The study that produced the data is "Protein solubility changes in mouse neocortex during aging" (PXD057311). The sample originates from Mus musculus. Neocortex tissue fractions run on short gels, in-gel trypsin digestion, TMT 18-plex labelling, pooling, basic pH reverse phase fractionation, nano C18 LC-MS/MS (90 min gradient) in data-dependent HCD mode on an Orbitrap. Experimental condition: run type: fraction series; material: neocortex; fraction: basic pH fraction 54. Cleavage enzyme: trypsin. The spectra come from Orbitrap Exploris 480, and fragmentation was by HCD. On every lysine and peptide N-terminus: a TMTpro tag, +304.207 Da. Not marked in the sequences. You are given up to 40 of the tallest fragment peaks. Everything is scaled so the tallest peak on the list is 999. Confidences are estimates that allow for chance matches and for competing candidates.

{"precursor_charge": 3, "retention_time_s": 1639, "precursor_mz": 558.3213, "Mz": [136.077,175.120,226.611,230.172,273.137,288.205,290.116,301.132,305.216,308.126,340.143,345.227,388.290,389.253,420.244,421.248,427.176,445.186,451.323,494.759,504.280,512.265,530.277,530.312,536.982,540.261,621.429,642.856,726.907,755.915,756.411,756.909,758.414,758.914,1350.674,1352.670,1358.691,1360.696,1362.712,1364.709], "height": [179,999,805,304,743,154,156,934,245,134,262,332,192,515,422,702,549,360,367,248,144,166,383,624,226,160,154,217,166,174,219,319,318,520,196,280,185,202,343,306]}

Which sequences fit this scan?
1) DKTSEDTIR (0.99)

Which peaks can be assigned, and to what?
y1	175.12
y2	288.21
intact tag	305.22
y3	389.25
b1	420.24
y4	504.28
b6++	642.86

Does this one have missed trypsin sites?
Yes, 1: after K2.

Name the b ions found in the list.
b1 and b6.

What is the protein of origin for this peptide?
Ribosome-recycling factor, mitochondrial (Mrrf, Q9D6S7), residues 224 to 232.